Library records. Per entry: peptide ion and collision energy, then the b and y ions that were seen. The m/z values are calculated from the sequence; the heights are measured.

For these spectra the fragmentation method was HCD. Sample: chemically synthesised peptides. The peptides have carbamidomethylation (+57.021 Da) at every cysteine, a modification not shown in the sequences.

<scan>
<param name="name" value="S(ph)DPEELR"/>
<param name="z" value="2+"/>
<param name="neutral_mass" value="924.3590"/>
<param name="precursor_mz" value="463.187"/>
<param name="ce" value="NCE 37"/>
<mz>546.2882 643.3409 322.1741 288.2030 417.2456 175.1190 758.3679</mz>
<intensity>100 91 88 42 39 27 3</intensity>
<annotation>"y4" "y5" "y5²⁺" "y2" "y3" "y1" "y6"</annotation>
</scan>

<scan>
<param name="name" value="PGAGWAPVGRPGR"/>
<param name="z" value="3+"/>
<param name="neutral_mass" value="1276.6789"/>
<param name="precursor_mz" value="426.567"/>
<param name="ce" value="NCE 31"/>
<mz>590.8203 562.3096 526.7911 369.7221 155.0815 405.2407 498.2803 738.4370 226.1186 329.1932 175.1190 283.1401 540.2565</mz>
<intensity>100 28 27 17 15 15 10 10 6 5 4 2 2</intensity>
<annotation>"y12²⁺" "y11²⁺" "y10²⁺" "y7²⁺" "b2" "y8²⁺" "y9²⁺" "y7" "b3" "y3" "y1" "b4" "b6"</annotation>
</scan>

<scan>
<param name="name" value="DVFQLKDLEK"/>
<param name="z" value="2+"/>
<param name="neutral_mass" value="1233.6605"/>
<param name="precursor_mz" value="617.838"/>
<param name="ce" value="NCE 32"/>
<mz>510.7899 745.4454 215.1026 1020.5724 632.3614 147.1128 873.5040 389.2395 504.2664 846.4356 362.1711 490.2296 560.3240 437.2556 603.3137 959.5197 1088.5623 731.4086</mz>
<intensity>100 54 45 39 38 36 25 22 22 17 15 15 15 8 8 8 6 2</intensity>
<annotation>"y8²⁺" "y6" "b2" "y8" "y5" "y1" "y7" "y3" "y4" "b7" "b3" "b4" "y9²⁺" "y7²⁺" "b5" "b8" "b9" "b6"</annotation>
</scan>

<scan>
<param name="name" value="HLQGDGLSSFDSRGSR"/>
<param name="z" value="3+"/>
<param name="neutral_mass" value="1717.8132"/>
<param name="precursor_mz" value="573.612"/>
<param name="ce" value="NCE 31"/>
<mz>734.8424 791.3844 251.1503 584.7889 670.8131 281.6564 562.3056 642.3024 1157.5222 175.1190 319.1725 379.2088 499.7361 551.2573 608.2787 721.3628 456.2201 677.3325 808.3948</mz>
<intensity>100 51 43 36 32 29 8 4 4 3 3 3 3 3 2 2 1 1 1</intensity>
<annotation>"y14²⁺" "y15²⁺" "b2" "y11²⁺" "y13²⁺" "y5²⁺" "y5" "y12²⁺" "b11" "y1" "y3" "b3" "y9²⁺" "b5" "b6" "b7" "y8²⁺" "y6" "b8"</annotation>
</scan>

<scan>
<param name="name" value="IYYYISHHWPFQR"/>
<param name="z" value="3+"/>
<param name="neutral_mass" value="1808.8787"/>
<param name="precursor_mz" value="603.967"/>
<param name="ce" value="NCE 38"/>
<mz>547.2987 733.3780 870.4370 277.1547 1094.5278 175.1190 1007.4958 435.7221 504.2516 685.8412 547.7676 604.3096 716.3654 767.3729 1207.6119 303.1775 450.2459 440.2180 1077.5153 1370.6753 848.9046 367.1927 603.2813</mz>
<intensity>100 63 49 25 23 18 12 11 10 10 9 8 8 8 8 6 6 5 3 3 2 1 1</intensity>
<annotation>"y4" "y5" "y6" "b2" "y8" "y1" "y7" "y6²⁺" "y7²⁺" "y10²⁺" "y8²⁺" "y9²⁺" "b5" "y11²⁺" "y9" "y2" "y3" "b3" "b8" "y10" "y12²⁺" "y5²⁺" "b4"</annotation>
</scan>

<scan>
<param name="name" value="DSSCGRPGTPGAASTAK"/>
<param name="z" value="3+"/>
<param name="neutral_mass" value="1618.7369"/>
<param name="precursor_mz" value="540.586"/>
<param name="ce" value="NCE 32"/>
<mz>709.3463 351.6927 585.8149 665.8303 702.3781 605.3253 203.0663 918.3734 147.1128 477.2667 218.1499 548.3038 957.5000 406.2296 319.1976 663.2515 557.3042 459.6903 817.3257 752.8622 860.4472 479.2536</mz>
<intensity>100 87 71 64 48 37 26 17 14 12 11 10 10 9 7 6 4 3 3 2 2 1</intensity>
<annotation>"y15²⁺" "y8²⁺" "y13²⁺" "y14²⁺" "y8" "y7" "b2" "b9" "y1" "y5" "y2" "y6" "y11" "y4" "y3" "b6" "y12²⁺" "b9²⁺" "b8" "y16²⁺" "y10" "y11²⁺"</annotation>
</scan>

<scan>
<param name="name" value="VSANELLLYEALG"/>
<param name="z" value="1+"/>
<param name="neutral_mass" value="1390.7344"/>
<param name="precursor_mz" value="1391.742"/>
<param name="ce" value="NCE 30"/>
<mz>727.3985 614.3144 501.2303 840.4825 1003.5459 1132.5885 1203.6256 372.1878 187.1077</mz>
<intensity>100 77 57 50 40 19 16 12 9</intensity>
<annotation>"b7" "b6" "b5" "b8" "b9" "b10" "b11" "b4" "b2"</annotation>
</scan>